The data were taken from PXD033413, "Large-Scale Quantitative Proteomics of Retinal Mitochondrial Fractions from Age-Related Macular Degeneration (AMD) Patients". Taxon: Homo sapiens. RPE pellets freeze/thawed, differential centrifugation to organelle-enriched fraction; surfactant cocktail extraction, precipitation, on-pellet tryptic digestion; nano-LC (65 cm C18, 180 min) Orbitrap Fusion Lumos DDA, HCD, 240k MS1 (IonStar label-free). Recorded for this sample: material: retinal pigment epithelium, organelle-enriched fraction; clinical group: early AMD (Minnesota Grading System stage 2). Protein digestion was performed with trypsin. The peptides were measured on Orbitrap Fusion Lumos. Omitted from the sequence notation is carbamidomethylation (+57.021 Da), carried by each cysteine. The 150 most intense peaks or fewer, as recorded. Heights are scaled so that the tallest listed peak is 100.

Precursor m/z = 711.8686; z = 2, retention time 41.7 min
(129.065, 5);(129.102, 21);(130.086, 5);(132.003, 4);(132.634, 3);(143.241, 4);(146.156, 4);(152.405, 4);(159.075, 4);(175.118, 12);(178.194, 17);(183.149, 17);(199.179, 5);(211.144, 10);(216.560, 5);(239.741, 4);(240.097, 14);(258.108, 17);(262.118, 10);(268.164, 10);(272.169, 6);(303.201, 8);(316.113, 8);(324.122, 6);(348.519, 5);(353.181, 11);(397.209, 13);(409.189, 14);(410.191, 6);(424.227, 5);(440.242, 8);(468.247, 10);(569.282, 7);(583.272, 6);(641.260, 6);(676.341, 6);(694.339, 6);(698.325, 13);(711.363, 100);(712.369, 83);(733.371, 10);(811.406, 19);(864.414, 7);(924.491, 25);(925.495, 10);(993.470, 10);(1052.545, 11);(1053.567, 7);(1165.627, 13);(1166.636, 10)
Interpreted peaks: 175.118 y1 +R, 440.242 y3 +QH, 569.282 y4 +E, 698.325 y5 +E, 811.406 y6 +L, 924.491 y7 +L, 1052.545 y8 +Q, 1165.627 y9 +L, 258.108 b2 +EQ, 240.097 b2-H2O, 353.181 b3-H2O, 925.495 y7+i, 1166.636 y9+i
Putative IDs:
1. EQLQLLEEQHR: 99%
Molecular formula: C60H99N19O21 | Explained intensity: 27% | Bonds covered: 8 of 10